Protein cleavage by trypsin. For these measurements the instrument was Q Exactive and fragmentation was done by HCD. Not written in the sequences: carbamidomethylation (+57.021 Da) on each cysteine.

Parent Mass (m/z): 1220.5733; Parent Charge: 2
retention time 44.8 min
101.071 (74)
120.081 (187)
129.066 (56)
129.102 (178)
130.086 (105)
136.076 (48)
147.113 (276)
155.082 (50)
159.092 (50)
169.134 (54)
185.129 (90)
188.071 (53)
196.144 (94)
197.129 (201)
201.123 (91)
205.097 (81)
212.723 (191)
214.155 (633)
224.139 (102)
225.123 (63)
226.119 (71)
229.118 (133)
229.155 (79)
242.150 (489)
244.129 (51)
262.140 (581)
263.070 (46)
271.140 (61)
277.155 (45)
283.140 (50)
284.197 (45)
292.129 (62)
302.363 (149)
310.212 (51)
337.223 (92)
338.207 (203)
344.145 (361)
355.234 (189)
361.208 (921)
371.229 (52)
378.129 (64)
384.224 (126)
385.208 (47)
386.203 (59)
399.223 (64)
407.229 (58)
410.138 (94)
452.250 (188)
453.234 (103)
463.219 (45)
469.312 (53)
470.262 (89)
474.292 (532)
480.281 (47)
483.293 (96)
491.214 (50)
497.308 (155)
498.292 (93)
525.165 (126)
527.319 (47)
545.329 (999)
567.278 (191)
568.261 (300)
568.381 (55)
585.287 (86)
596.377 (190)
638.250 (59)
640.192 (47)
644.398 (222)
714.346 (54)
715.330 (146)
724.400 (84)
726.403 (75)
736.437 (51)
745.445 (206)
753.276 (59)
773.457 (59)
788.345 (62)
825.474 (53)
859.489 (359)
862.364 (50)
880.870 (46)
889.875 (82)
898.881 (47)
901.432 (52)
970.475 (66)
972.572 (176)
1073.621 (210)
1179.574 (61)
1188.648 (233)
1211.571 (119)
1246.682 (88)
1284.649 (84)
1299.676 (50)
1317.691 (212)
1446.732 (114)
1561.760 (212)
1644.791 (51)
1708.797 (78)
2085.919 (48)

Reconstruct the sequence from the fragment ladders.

A neutral mass of 2439.132 Da follows from the precursor at m/z 1220.5733 with charge 2+.

The y series goes from the C-terminus, and its starting value is water plus a proton (19.018):
y1 147.113: +128.095 = K
y2 262.140: +115.027 = D
y3 361.208: +99.068 = V
y4 474.292: +113.084 = L/I
y5 545.329: +71.037 = A
y6 644.398: +99.069 = V
y7 745.445: +101.047 = T
y8 859.489: +114.044 = N
y9 972.572: +113.083 = L/I
y10 1073.621: +101.049 = T
y11 1188.648: +115.027 = D
y12 1317.691: +129.043 = E
y13 1446.732: +129.041 = E
y14 1561.760: +115.028 = D
y15 1708.797: +147.037 = M(+15.99)
y ion 2085.919: +377.122 = a gap, not read here
Interval from the last y ion to the full peptide (MH+): 354.22 = a gap, not read here

b-ion series, N-terminus onward, starting at 1.007 (a proton):
b2 242.150: +241.143 = perhaps L/I + Q (order unknown)
b3 355.234: +113.084 = L/I
b4 470.262: +115.028 = D
b5 585.287: +115.025 = D

Across the two ladders, b 585.287 to the complement of y 1708.797: 147.06 = F

That gives [gap 241.143]LDDFM(+15.99)DEEDTLNTVALVDK; these steps do not settle the rest. Mass does not tell L from I, so L stands for either.

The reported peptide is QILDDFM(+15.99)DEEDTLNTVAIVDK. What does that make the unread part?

Gap 241.143 -> QI (241.143)
Total: 2439.136 Da calculated, 2439.132 Da from the precursor.

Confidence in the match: 99%
Assignments:
* 101.071 = a1
* 120.081 = imm F
* 129.102 = y1-H2O
* 130.086 = y1-NH3
* 147.113 = y1
* 185.129 = int(AI)
* 201.123 = int(TV)
* 214.155 = a2
* 224.139 = b2-H2O
* 225.123 = b2-NH3
* 229.118 = int(LD)
* 242.150 = b2
* 244.129 = y2-H2O
* 262.140 = y2
* 263.070 = int(M(+15.99)D)
* 284.197 = int(VAI)
* 337.223 = b3-H2O
* 338.207 = b3-NH3
* 344.145 = int(LDD)
* 355.234 = b3
* 361.208 = y3
* 378.129 = int(DDF)
* 386.203 = int(NTVA)
* 399.223 = int(AIVD)
* 410.138 = int(DFM(+15.99))
* 452.250 = b4-H2O
* 453.234 = b4-NH3
* 470.262 = b4
* 474.292 = y4
* 491.214 = int(LDDF)
* 525.165 = int(DDFM(+15.99))
* 527.319 = y5-H2O
* 545.329 = y5
* 567.278 = b5-H2O
* 568.261 = b5-NH3
* 585.287 = b5
* 644.398 = y6
* 714.346 = b6-H2O
* 715.330 = b6-NH3
* 745.445 = y7
* 859.489 = y8
* 862.364 = b7-NH3
* 972.572 = y9
* 1073.621 = y10
* 1188.648 = y11
* 1211.571 = precursor-H2O++
* 1299.676 = y12-H2O
* 1317.691 = y12
* 1446.732 = y13
* 1561.760 = y14
* 1644.791 = y15-CH4SO
* 1708.797 = y15
* 2085.919 = y18